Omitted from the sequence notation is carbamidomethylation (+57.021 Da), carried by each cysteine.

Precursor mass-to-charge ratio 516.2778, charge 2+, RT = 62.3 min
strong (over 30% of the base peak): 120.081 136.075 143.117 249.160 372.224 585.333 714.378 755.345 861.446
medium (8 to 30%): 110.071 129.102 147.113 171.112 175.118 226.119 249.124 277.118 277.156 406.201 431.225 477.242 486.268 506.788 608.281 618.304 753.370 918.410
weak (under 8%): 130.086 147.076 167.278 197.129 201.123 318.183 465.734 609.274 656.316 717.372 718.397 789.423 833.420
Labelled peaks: {"imm(F)": 120.081, "y1-H2O+": 129.102, "y1-NH3+": 130.086, "a2+": 143.117, "y1+": 147.113, "b2+": 171.112, "internal PQ": 226.119, "internal FE-CO": 249.124, "internal FE": 277.118, "b3+": 318.183, "y3+": 372.224, "y7++": 431.225, "y4+": 486.268, "y5+": 585.333, "y6+": 714.378, "y7+": 861.446}
Assignment: GLFEVNPQK
Confidence: 99%
Mods: none; Molecular formula: C47H74N12O14; Intensity explained: 59%; Backbone bonds with an ion: 6 of 8; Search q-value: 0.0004; Source protein: Adipocyte plasma membrane-associated protein (Apmap, G3H6Z8); Position in protein: 170-178; Species: Cricetulus griseus; Residues whose order the peaks leave open: G1-L2, P7-Q8

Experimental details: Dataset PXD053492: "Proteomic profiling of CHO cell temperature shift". The sample derives from Cricetulus griseus. Cleavage enzyme: trypsin. Acquired on Orbitrap Eclipse with HCD.